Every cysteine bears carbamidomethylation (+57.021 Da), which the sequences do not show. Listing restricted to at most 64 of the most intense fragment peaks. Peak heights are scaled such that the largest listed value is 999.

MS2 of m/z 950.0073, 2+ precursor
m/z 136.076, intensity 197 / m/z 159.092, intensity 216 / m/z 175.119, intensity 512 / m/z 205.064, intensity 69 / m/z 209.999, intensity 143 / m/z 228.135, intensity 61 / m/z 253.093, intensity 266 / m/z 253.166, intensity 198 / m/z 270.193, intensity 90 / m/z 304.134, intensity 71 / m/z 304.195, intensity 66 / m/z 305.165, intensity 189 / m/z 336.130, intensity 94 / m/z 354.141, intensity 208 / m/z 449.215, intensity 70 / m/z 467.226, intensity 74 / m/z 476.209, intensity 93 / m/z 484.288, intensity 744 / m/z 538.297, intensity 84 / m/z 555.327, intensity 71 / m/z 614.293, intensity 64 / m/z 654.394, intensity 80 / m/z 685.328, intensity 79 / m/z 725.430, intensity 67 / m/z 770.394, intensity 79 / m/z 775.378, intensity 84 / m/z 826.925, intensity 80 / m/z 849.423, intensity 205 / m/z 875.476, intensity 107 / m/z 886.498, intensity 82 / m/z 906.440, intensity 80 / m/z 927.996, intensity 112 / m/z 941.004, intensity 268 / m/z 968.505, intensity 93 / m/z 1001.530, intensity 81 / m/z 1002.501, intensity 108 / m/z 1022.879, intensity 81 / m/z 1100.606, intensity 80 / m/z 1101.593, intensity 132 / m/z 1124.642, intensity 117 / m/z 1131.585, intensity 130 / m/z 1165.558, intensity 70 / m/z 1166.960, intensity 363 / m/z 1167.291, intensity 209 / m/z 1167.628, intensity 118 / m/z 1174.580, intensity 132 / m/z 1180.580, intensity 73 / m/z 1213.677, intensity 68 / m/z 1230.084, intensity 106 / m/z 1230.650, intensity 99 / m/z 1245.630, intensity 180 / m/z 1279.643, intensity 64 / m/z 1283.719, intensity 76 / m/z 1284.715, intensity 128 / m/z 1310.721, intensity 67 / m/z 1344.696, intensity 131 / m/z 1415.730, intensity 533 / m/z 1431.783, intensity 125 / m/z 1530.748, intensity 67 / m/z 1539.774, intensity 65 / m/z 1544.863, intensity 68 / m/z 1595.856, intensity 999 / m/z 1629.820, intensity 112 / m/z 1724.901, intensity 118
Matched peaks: y1 +R at 175.119 | y4 +GDE at 476.209 | y6 +WL at 775.378 | y10 at 1174.580 | y11 +A at 1245.630 | y12 +V at 1344.696 | y13 +A at 1415.730 | y14 +D at 1530.748 | y15 +V at 1629.820 | b2 +IR at 270.193 | b4 +VD at 484.288 | b5 +A at 555.327 | b6 +V at 654.394 | b7 +A at 725.430 | b11 at 1124.642 | b12 +W at 1310.721 | b15 +LGD at 1595.856 | b16 +E at 1724.901 | b2-NH3 at 253.166 | b5-NH3 at 538.297 | precursor-H2O++ at 941.004 | int VAG at 228.135 | Imm-W at 159.092
Ranking:
  IRVDAVAGTLQWLGDER: confident
Modified residues: none; Monoisotopic mass: 1898.0010 Da; Error: -0.5 ppm; Protein: Phosphogluconate dehydratase (edd1, Q0KCF2); Position in protein: 548-564; Taxon: Cupriavidus necator; Observed mass: 1898.000 Da
Likely co-fragmented peptide: DHTLFALVDGHVQFAVK, 2+, precursor 949.00. Ions: b2 at 253.093 | b3 at 354.141 | b4 at 467.226 | b5 at 614.293 | b6 at 685.328 | y12 at 1283.719

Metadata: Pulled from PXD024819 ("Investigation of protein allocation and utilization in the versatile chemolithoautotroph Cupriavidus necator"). Sample organism: Cupriavidus necator H16. The sample: strain: H16 (DSM 428); genome: GCA_000009285.2; material: whole cells; setting: chemostat steady state; medium: minimal medium, ammonium limitation (fructose carbon source); dilution rate: 0.20 per hour. Digestion of the proteins employed trypsin. Fragmentation was carried out by HCD, with Q Exactive HF as the instrument.